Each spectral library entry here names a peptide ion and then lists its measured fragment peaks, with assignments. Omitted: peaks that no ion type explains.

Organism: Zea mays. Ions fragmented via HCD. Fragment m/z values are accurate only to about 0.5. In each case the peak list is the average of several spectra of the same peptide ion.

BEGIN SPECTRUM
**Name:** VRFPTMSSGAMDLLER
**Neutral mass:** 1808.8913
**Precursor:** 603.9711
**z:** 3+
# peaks
645.47;999 (y5),776.52;862 (y6),530.45;796 (y4),175.16;664 (y1),688.53;620 (b13-H2O 2+)
904.52;555 (y8),601.43;501 (b5),1078.60;429 (y10),417.33;386 (y3),963.54;376 (b9)
732.50;348 (b6),847.54;315 (y7),991.58;311 (y9),1034.58;308 (b10)
END SPECTRUM
ID confidence: 99%